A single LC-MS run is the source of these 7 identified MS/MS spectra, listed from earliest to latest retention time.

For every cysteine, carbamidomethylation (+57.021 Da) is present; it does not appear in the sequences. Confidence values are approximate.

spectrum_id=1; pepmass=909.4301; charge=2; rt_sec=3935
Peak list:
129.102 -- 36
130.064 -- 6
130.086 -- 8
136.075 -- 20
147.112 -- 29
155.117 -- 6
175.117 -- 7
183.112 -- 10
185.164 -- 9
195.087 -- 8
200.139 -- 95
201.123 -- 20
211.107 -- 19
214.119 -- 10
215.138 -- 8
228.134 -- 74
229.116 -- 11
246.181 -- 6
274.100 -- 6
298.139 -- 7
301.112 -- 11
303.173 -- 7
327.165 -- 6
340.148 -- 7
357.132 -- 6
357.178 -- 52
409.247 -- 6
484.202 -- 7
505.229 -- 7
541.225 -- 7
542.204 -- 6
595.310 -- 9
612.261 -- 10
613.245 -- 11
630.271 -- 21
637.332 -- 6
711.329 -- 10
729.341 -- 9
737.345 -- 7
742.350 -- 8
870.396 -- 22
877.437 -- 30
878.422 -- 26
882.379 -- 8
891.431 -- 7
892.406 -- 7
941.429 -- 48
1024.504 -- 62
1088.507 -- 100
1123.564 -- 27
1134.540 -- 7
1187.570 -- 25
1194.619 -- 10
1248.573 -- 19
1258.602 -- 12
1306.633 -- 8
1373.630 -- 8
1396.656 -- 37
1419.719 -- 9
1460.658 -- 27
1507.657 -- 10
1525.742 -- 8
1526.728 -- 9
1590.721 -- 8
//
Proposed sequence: NLESDAVFAQM[Oxidation]ADYVK isolated at M+1 99%
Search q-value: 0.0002; Species: Nasonia vitripennis; Order not shown by the fragments: N1-L2, A12-D13
Identified fragments:
1088.507	y9
200.139	a2
228.134	b2
1024.504	y9-CH4SO
357.178	b3
941.429	y8
129.102	y1-H2O
877.437	y8-CH4SO
147.112	y1
1460.658	y13
1187.570	y10
870.396	y7
630.271	b6
136.075	immonium Y
211.107	b2-NH3
1258.602	y11
613.245	b6-NH3
1507.657	b14-CH4SO
612.261	b6-H2O
1194.619	y11-CH4SO
711.329	b7-H2O
595.310	y5
729.341	b7
742.350	y6
130.086	y1-NH3
1373.630	y12
340.148	b3-NH3
541.225	b5-H2O
409.247	y3
542.204	b5-NH3
246.181	y2

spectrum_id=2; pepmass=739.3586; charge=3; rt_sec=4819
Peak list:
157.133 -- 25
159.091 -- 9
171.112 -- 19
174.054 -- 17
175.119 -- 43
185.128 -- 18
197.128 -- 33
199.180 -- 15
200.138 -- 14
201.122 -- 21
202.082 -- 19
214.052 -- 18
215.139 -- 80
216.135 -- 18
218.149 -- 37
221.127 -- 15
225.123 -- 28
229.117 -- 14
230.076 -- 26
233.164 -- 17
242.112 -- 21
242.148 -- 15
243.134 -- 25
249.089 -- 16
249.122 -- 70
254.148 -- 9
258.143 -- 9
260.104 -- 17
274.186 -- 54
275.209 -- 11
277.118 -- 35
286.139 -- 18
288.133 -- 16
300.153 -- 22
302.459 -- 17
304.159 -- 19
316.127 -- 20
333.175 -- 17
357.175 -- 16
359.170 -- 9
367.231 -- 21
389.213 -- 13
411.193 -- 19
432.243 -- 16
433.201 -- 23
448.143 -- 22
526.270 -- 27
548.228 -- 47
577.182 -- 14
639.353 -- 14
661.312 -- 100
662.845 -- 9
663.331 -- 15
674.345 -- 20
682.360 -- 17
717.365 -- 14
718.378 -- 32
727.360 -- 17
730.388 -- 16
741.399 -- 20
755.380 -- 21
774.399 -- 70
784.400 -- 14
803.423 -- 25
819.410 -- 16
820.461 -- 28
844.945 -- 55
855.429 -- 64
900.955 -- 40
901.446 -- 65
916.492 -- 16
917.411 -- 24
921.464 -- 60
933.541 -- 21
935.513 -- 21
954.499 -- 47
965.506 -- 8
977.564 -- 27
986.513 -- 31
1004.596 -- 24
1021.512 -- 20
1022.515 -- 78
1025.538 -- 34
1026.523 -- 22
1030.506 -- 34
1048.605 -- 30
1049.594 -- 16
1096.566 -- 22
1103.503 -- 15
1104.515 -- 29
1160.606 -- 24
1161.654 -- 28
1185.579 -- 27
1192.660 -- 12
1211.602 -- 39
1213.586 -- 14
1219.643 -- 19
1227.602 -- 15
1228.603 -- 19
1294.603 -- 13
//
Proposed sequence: SKISEEDQLYTFILDEER isolated at M+1 90%
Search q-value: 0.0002; Order not shown by the fragments: S1-K2, I3-E6, D7-Q8
Identified fragments:
661.312	y5
1022.515	y8
774.399	y6
921.464	y7
548.228	y4
175.119	y1
1030.506	b9
1185.579	y9
917.411	b8
433.201	y3
674.345	b6
304.159	y2
216.135	b2
357.175	internal DQL
1294.603	b11

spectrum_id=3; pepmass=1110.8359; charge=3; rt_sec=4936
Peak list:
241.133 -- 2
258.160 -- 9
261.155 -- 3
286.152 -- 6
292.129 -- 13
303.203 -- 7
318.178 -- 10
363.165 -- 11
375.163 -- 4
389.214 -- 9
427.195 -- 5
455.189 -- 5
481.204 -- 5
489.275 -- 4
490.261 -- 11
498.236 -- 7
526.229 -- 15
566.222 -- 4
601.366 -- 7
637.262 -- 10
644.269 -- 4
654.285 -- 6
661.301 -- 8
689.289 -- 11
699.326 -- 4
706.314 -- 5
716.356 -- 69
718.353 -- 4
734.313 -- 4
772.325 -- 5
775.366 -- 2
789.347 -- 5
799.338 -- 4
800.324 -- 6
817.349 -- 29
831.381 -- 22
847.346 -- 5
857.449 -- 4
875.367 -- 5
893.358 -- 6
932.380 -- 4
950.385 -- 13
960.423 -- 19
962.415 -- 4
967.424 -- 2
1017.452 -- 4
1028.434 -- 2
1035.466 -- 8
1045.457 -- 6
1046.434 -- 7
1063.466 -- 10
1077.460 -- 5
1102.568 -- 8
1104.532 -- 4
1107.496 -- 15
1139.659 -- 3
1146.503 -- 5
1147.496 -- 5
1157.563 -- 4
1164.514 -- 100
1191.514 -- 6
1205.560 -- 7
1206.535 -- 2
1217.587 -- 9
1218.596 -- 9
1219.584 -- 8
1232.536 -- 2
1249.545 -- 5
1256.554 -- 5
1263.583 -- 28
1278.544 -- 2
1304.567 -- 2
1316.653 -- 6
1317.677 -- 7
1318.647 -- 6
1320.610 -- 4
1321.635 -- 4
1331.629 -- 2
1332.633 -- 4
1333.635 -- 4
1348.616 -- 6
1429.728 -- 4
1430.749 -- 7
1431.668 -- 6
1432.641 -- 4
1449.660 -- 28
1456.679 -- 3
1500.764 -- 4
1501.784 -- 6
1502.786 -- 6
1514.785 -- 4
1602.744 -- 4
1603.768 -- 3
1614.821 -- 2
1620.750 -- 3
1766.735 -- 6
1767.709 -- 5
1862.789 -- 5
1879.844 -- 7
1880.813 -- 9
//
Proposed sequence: YGAYAYQPYNSGTGTDGIWVGFEDPETAGNK isolated at M+2 99%
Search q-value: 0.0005; Species: Nasonia vitripennis; Order not shown by the fragments: Y1-A3, P8-Y9, G12-G17, P25-E26, N30-K31
Identified fragments:
1164.514	y11
716.356	y7
817.349	b7
1263.583	y12
1449.660	y13
831.381	y8
960.423	y9
526.229	b5
1107.496	y10
292.129	b3
689.289	b6
490.261	y5
363.165	internal AYQ
318.178	y3
258.160	internal WV-CO
389.214	y4
661.301	a6
498.236	a5
800.324	b7-NH3
1766.735	b17
1431.668	y13-H2O
286.152	internal WV
1191.514	b10
1862.789	b18-NH3
455.189	b4
1147.496	y11-NH3
1256.554	y24²⁺
427.195	a4
1077.460	b9
1146.503	y11-H2O
1017.452	y20-NH3²⁺
1602.744	y15-NH3
1320.610	y25²⁺
1432.641	y13-NH3
799.338	b7-H2O
375.163	internal PYN
699.326	y7-NH3
261.155	y2
1278.544	b11

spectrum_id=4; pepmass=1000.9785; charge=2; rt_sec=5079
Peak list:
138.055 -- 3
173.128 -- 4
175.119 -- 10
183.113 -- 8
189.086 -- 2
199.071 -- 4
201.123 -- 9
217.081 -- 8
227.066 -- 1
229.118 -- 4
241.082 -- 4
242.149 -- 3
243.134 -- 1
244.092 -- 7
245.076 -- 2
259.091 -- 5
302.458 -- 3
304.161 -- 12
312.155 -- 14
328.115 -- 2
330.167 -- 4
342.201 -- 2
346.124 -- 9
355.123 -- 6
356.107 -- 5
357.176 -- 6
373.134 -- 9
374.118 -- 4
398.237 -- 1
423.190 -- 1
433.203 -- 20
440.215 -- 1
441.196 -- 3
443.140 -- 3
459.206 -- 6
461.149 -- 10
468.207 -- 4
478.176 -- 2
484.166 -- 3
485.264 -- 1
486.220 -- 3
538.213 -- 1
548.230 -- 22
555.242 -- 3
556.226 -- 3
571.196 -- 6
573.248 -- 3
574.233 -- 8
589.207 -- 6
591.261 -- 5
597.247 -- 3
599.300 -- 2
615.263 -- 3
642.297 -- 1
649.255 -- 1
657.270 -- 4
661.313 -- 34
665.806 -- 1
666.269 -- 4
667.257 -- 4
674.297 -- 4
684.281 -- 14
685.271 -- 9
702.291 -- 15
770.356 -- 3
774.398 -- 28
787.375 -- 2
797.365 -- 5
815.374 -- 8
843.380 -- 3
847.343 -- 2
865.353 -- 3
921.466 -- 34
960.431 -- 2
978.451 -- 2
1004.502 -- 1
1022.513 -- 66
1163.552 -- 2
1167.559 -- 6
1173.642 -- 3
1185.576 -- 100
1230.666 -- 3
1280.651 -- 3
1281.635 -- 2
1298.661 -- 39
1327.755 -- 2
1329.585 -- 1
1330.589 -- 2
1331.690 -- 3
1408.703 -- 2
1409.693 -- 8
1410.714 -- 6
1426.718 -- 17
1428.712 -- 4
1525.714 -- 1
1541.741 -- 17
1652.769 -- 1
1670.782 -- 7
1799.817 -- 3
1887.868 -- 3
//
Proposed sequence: ISEEDQLYTFILDEER isolated at M+1 99%
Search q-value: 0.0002; Order not shown by the fragments: I1-S2
Identified fragments:
1185.576	y9
1022.513	y8
1298.661	y10
661.313	y5
921.466	y7
774.398	y6
548.230	y4
433.203	y3
1541.741	y12
1426.718	y11
702.291	b6
312.155	b3-H2O
684.281	b6-H2O
304.161	y2
175.119	y1
461.149	internal SEED
346.124	internal SEE
373.134	internal EDQ
201.123	b2
685.271	b6-NH3
1409.693	y11-NH3
183.113	b2-H2O
815.374	b7
574.233	b5
217.081	internal SE
244.092	internal DQ
1670.782	y13
1167.559	y9-H2O
355.123	internal EDQ-H2O
459.206	b4
357.176	internal DQL
356.107	internal EED-H2O
797.365	b7-H2O
259.091	internal EE
173.128	a2
374.118	internal EED
229.118	internal LD
330.167	b3
199.071	internal SE-H2O
674.297	a6
241.082	internal EE-H2O
242.149	internal QL
486.220	internal EDQL
556.226	b5-H2O
1799.817	y14
441.196	b4-H2O
1280.651	y10-H2O
245.076	internal ED
189.086	internal SE-CO
1281.635	y10-NH3
328.115	internal SEE-H2O
960.431	b8-H2O
342.201	internal ILD
1408.703	y11-H2O
1004.502	y8-H2O
1652.769	y13-H2O
227.066	internal ED-H2O

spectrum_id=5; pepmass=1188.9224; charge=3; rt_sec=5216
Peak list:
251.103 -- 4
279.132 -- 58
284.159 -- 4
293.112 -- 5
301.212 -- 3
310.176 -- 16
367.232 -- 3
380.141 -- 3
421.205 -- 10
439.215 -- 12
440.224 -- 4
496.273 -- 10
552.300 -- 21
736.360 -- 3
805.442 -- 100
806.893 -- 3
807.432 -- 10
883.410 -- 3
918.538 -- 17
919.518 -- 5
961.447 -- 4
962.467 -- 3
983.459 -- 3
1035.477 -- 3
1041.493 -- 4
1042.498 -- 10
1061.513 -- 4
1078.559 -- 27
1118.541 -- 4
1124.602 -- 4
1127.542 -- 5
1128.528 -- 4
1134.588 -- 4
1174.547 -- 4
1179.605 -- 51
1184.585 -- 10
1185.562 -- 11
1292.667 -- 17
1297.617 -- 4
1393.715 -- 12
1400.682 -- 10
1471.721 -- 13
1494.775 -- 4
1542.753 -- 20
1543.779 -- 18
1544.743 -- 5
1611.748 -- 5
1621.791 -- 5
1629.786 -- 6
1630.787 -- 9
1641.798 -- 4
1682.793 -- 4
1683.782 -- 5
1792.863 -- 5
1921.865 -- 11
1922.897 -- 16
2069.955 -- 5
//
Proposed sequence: STLLSTLTHTESEAASYEFTTLTCIPGVIEYK isolated at M+2 99%
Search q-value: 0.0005; Species: Nasonia vitripennis; Order not shown by the fragments: S1-E11, S12-E13, P26-V28, Y31-K32
Identified fragments:
805.442	y7
1179.605	y10
1078.559	y9
552.300	y4
1542.753	b15
918.538	y8
1292.667	y11
310.176	y2
1471.721	b14
1393.715	y12
439.215	y3
1921.865	b18
496.273	internal PGVIE
421.205	y3-H2O
1184.585	b11
1400.682	b13
1630.787	b16+i
1629.786	b16
1611.748	b16-H2O
1792.863	b17
293.112	internal YE
1061.513	y9-NH3
251.103	internal SY
284.159	b3-H2O
1494.775	y13
961.447	b18²⁺
736.360	b14²⁺
380.141	internal SYE
367.232	internal IPGV

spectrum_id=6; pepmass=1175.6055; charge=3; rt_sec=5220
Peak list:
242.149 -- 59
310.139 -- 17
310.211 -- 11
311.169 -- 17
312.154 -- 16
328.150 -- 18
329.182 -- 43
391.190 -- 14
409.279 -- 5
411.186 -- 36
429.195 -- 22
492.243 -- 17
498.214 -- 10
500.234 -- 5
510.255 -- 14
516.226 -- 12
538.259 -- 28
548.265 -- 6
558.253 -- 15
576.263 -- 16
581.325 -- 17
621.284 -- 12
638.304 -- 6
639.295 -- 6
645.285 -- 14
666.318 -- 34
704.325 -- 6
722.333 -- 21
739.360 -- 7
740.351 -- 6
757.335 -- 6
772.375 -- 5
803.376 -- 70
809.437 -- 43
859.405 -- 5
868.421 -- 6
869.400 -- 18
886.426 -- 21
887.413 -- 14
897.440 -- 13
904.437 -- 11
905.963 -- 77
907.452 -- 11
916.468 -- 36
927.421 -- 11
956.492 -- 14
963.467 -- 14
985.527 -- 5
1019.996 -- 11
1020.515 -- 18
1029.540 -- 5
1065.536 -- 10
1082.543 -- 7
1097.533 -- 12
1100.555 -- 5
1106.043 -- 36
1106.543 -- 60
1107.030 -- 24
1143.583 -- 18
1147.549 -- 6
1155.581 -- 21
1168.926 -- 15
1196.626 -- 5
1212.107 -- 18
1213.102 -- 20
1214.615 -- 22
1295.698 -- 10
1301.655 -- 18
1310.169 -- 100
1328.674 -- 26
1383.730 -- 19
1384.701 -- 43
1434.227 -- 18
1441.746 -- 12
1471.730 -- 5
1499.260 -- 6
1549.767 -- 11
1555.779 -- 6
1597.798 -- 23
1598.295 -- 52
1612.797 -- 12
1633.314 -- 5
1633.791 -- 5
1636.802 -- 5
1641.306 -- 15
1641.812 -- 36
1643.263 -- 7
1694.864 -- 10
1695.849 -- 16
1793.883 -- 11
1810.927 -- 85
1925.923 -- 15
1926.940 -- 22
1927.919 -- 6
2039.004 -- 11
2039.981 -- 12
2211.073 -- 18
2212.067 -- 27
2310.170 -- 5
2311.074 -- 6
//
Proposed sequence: QLSPTETFPVLVGDIDPTGNLNANIIHQFTDR isolated at M+2 99%
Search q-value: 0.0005; Species: Nasonia vitripennis; Order not shown by the fragments: Q1-L2, P4-E6, P9-V10, G13-D14, P17-T18, T30-R32
Identified fragments:
1310.169	y24²⁺
1810.927	y16
905.963	y16²⁺
803.376	y6
1106.543	y20²⁺+i
242.149	b2
1598.295	y29²⁺+i
329.182	b3
916.468	y7
1106.043	y20²⁺
1641.812	y30²⁺+i
666.318	y5
538.259	y4
2212.067	y20+i
1328.674	y11
1597.798	y29²⁺
429.195	internal PTET
1214.615	y10
1926.940	y17+i
1155.581	y21²⁺
886.426	b8-H2O
1383.730	y25²⁺
1434.227	y26²⁺
2211.073	y20
1301.655	y24-NH3²⁺
328.150	internal PTE
1212.107	y22²⁺
1143.583	y9
311.169	b3-H2O
581.325	internal PVLVGD
310.139	internal PTE-H2O
1695.849	b16-NH3
312.154	b3-NH3
576.263	internal PTETF
1925.923	y17
1641.306	y30²⁺
1168.926	p-H2O³⁺
391.190	y3
887.413	b8-NH3
963.467	y17²⁺
510.255	b5-NH3
897.440	y16-NH3²⁺
1612.797	y14
1441.746	y12
1097.533	y20-NH3²⁺
2039.004	y18
904.437	b8
310.211	internal PVL
1793.883	y16-NH3
1019.996	y18²⁺
1694.864	b16-H2O
1065.536	y29³⁺
1295.698	b12-NH3
1082.543	b10-H2O
739.360	b7-H2O
740.351	b7-NH3
638.304	b6-H2O
1555.779	y13
639.295	b6-NH3
1100.555	b10
1029.540	y8
2310.170	y21
409.279	internal PVLV
1196.626	b11-NH3

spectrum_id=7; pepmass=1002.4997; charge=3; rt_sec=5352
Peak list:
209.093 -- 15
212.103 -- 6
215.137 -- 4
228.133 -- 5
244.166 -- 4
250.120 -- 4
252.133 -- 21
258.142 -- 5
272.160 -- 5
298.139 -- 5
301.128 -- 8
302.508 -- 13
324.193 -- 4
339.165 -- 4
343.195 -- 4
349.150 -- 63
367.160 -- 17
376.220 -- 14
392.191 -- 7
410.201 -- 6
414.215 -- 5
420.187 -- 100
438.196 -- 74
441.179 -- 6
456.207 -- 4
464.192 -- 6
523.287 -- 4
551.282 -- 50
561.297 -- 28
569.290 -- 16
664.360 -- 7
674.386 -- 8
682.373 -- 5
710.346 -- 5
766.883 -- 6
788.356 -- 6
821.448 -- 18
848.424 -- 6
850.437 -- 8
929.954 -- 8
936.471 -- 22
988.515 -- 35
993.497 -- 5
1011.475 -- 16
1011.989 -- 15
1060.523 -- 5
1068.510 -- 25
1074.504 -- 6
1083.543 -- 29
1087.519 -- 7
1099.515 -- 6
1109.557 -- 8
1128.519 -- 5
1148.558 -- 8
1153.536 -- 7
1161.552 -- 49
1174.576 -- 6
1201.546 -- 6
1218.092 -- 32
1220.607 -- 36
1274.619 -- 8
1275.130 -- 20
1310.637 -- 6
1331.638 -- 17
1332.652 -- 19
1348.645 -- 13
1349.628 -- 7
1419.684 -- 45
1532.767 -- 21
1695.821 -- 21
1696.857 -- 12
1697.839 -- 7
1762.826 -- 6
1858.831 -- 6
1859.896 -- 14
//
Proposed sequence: EPASALLWNYYYLAQHFDFLGQTQK isolated at M+2 99%
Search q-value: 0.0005; Species: Nasonia vitripennis; Order not shown by the fragments: E1-A3, S4-A5, G21-Q22, T23-K25
Identified fragments:
438.196	b5-H2O
551.282	b6-H2O
1161.552	y18²⁺
1419.684	y12
1220.607	y10
1218.092	y19²⁺
1083.543	y9
561.297	y5
1068.510	y17²⁺
936.471	y8
1695.821	y14
1532.767	y13
1275.130	y20²⁺+i
1332.652	y11-NH3+i
821.448	y7
367.160	b4-H2O
1331.638	y11-NH3
1011.475	y16²⁺
569.290	b6
209.093	b2-H2O
376.220	y3
1348.645	y11
929.954	y15²⁺
1274.619	y20²⁺
301.128	internal WN
674.386	y6
850.437	b8-H2O
664.360	b7-H2O
464.192	internal WNY
848.424	y14²⁺
766.883	y13²⁺
272.160	internal SAL
1128.519	b10-NH3
298.139	b3
710.346	y12²⁺
258.142	y2-NH3
682.373	b7
343.195	internal ASAL
456.207	b5

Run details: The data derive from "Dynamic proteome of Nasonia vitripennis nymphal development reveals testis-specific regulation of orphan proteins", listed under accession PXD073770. The sample was prepared from Nasonia vitripennis. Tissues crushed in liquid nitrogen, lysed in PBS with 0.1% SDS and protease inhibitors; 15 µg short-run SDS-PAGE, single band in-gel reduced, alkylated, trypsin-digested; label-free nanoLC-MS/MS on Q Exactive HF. The peptides come from proteins digested with trypsin. Analysis was carried out on Q Exactive HF.